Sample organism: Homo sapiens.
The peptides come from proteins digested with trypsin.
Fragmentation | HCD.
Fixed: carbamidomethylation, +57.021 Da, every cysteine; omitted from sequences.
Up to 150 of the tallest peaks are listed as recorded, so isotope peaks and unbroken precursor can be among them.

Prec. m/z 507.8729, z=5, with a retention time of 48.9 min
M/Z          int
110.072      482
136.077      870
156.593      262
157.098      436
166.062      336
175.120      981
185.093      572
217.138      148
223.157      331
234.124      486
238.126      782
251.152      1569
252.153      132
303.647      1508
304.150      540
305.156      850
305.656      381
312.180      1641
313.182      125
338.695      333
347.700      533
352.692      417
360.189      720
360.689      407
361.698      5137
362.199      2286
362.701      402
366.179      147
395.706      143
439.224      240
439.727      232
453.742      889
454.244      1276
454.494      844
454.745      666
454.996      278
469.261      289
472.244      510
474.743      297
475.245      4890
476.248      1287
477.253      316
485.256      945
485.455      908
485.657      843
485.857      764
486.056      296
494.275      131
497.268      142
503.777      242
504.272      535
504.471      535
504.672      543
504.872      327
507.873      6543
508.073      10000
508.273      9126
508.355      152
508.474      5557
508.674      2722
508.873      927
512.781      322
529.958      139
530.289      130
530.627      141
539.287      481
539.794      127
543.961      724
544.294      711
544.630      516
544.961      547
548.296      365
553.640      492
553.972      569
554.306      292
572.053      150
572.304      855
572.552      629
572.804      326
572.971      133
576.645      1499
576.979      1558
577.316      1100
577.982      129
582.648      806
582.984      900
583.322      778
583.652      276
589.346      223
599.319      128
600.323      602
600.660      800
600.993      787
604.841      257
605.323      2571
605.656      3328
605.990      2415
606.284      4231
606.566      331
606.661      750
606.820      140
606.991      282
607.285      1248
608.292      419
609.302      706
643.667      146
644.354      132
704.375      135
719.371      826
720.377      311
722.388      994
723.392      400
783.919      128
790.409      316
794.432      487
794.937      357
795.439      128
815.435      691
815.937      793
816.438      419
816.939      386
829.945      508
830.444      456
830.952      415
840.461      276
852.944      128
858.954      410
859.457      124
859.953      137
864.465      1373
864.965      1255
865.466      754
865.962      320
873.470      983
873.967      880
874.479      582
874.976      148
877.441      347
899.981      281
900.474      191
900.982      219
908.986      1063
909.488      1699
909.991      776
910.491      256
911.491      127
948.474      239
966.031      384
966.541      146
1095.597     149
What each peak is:
508.073 → precursor^5 iso1
508.273 → precursor^5 iso2
507.873 → precursor^5
508.474 → precursor^5 iso3
361.698 → b6++
475.245 → y3
606.284 → y4
605.656 → y16+++ iso1
605.323 → y16+++
605.990 → y16+++ iso2
362.199 → b6++ iso1
909.488 → b17++ iso1
312.180 → y2
251.152 → b2
303.647 → y4++
864.465 → b16-H2O++
476.248 → y3 iso1
864.965 → b16-H2O++ iso1
908.986 → b17++
722.388 → b6
873.470 → b16++
175.120 → y1
485.256 → y21^5
485.455 → y21^5 iso1
582.984 → b16+++ iso1
453.742 → b8++
873.967 → b16++ iso1
136.077 → imm. Y
485.657 → y21^5 iso2
719.371 → y5
582.648 → b16+++
815.937 → y14++ iso1
238.126 → y3++
583.322 → int(PLRDT)
909.991 → b17++ iso2
485.857 → y21^5 iso3
865.466 → b16-H2O++ iso2
543.961 → y14+++
360.189 → y5++
544.294 → y14+++ iso1
815.435 → y14++
185.093 → int(PS)
553.972 → b15+++ iso1
544.961 → y14+++ iso3
504.672 → precursor-NH3^5 iso1
304.150 → y4++ iso1
504.471 → precursor-NH3^5
504.272 → precursor-H2O^5
544.630 → y14+++ iso2
472.244 → int(DKLD)
829.945 → b15++
553.640 → b15+++
794.432 → b14++
110.072 → imm. H
830.444 → b15++ iso1
157.098 → int(PS-CO)
816.438 → y14++ iso2
352.692 → b6-H2O++
830.952 → b15++ iso2
858.954 → y15++
360.689 → y5++ iso1
362.701 → b6++ iso2
723.392 → b6 iso1
816.939 → y14++ iso3
794.937 → b14++ iso1
877.441 → y7
223.157 → a2
504.872 → precursor-NH3^5 iso2
865.962 → b16-H2O++ iso3
477.253 → y3 iso2
790.409 → y6
720.377 → y5 iso1
474.743 → y8++
554.306 → b15+++ iso2
899.981 → b17-H2O++
156.593 → y2++
910.491 → b17++ iso3
439.224 → y7++
948.474 → y8
439.727 → y7++ iso1
589.346 → b5-H2O
366.179 → b3
643.667 → y17+++
395.706 → y6++
530.627 → b14+++ iso2
529.958 → b14+++
859.953 → y15++ iso2
704.375 → b6-H2O
572.971 → y15+++
252.153 → b2 iso1
494.275 → b4
530.289 → b14+++ iso1
795.439 → b14++ iso2
313.182 → y2 iso1
859.457 → y15++ iso1
Likeliest peptide: LHDKLDPSPLRDTVASALMYHR
Confidence: very high, 99%
Other contenders: n/a
Modified residues: none
Formula: C111H179N33O33S
Monoisotopic mass: 2534.3064 Da
Precursor mass error: +8.6 ppm
Share of listed intensity explained: 79%
Bonds covered: 16 of 21
Organism: Homo sapiens
Measured neutral mass: 2534.328 Da
Residues the ladder does not order: P9-V14